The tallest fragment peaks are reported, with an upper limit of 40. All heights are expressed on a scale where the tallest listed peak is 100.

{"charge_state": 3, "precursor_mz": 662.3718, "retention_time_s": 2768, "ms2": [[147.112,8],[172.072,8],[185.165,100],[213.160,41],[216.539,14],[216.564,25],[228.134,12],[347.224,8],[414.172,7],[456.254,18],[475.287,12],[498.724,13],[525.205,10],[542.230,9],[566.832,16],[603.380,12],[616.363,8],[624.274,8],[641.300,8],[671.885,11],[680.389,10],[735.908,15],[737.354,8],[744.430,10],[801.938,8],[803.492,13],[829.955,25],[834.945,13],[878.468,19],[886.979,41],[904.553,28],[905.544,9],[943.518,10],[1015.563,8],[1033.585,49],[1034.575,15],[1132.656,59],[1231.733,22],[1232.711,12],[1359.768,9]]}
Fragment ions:
147.112 y1
347.224 y3
475.287 y4
603.380 y5
803.492 y7
904.553 y8
1033.585 y9
1132.656 y10
566.832 y10(2+)
1231.733 y11
616.363 y11(2+)
1359.768 y12
680.389 y12(2+)
744.430 y13(2+)
829.955 y15(2+)
886.979 y16(2+)
943.518 y17(2+)
213.160 b2
1015.563 y9-18
671.885 y12-17(2+)
735.908 y13-17(2+)
878.468 y16-17(2+)
737.354 b7-17
185.165 a2
172.072 int. NG
228.134 int. LN
414.172 int. NGNQ
Top candidate: VLNGNQQVVETSLKQTVK
Certainty: 99%
Also possible: none
Modified residues: none
Elemental formula: C85H149N25O29
Monoisotopic mass: 1984.0953 Da
Matched intensity: 78%
Protein's organism: Mus musculus

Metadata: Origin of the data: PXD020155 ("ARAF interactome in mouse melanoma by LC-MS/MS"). The sample comes from Mus musculus. Conditions of this sample: strain: NRAS-mutated mouse melanoma cells; material: cultured melanoma cells; medium: HAM F-12 with 10% fetal bovine serum; extract: anti-ARAF immunoprecipitation, on-bead tryptic digest. Enzyme used for proteolysis: trypsin. These are HCD spectra acquired on Q Exactive HF-X.